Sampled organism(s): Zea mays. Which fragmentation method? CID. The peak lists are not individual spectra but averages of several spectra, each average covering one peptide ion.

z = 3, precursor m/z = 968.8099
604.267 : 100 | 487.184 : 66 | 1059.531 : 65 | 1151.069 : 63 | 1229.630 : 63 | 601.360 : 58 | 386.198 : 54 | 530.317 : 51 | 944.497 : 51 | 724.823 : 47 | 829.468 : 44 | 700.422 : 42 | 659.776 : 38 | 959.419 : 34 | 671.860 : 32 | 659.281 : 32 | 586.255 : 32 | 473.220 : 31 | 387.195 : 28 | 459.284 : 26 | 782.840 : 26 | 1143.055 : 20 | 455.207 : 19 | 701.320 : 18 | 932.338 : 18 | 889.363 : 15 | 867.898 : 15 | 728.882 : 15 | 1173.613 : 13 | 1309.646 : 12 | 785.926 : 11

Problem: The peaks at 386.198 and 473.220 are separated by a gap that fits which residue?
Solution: The residue mass of serine (S) is 87.032, which matches the gap of 87.022.

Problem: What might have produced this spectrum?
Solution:
  SGAAVSMPGMMDTVLNLGLN(deam)DEVAAGLAAK, 99%

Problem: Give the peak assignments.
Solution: b7 (604.267) | y11 (1059.531) | y23^2 (1151.069) | y13 (1229.630) | y7 (601.360) | b5 (386.198) | y6 (530.317) | y10 (944.497) | y9 (829.468) | y8 (700.422) | y14^2 (671.860) | b7-H2O (586.255) | b6 (473.220) | b5+i (387.195) | y5 (459.284) | b6-H2O (455.207) | b8 (701.320) | b10 (889.363) | y15^2 (728.882) | y26^2 (1309.646)

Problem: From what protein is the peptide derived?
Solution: Pyruvate, phosphate dikinase 1, chloroplastic (PPDK1, P11155), residues 169 to 198.

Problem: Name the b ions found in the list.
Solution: b5, b6, b7, b8 and b10.

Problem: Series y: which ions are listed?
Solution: y5, y6, y7, y8, y9, y10, y11, y13, y14, y15, y23 and y26.

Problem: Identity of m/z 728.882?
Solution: The ion observed at m/z 728.882 is y15^2. It represents the last 15 residues (NLGLNDEVAAGLAAK), charge 2+.